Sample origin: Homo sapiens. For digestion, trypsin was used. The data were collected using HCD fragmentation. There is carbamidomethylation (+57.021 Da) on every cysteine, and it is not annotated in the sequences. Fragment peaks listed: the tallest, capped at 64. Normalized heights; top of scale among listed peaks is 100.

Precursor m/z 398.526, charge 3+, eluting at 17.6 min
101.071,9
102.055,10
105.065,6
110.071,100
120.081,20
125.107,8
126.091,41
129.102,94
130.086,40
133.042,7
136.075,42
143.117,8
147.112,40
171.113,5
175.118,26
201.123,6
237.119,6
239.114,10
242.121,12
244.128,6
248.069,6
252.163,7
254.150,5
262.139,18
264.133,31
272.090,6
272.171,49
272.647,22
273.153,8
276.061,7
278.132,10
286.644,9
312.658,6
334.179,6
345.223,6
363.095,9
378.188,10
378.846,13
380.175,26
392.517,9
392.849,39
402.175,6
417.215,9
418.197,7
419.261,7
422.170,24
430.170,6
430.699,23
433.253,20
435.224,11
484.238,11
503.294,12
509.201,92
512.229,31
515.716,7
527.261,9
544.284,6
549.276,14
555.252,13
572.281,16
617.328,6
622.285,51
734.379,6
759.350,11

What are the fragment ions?
110.071 immonium H; 129.102 y1-H2O+; 509.201 y4+; 622.285 y5+; 136.075 immonium Y; 147.112 y1+; 130.086 y1-NH3+; 392.849 precursor-NH3+++; 512.229 y8++; 380.175 y6++; 422.170 y3+; 430.699 y7++; 262.139 y2+; 572.281 b4+; 555.252 b4-NH3+; 435.224 b3+; 759.350 y6+; 239.114 TH internal; 278.132 b4-NH3++; 378.188 b6-NH3++; 363.095 SCD internal; 286.644 b4++; 417.215 b3-H2O+; 392.517 precursor-H2O+++; 143.117 a1+; 133.042 immonium C(cam); 515.716 b8-NH3++; 418.197 b3-NH3+; 201.123 LS internal; 544.284 a4+; 402.175 YTH internal; 248.069 SC internal; 244.128 y2-H2O+; 334.179 b2+; 171.113 b1+

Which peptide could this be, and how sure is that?
(ac)-KYTHLSCDK (very strong, 99%)

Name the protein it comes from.
Complement factor I (CFI, P05156), residues 37 to 45.

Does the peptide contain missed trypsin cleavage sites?
Cleavage was missed after K1, for a total of 1.

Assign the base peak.
The peak at m/z 110.071 comes from immonium H, that is, the immonium ion of histidine.

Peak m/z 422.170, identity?
The m/z 422.170 peak is y3+, meaning the last 3 residues (CDK), charge 1+.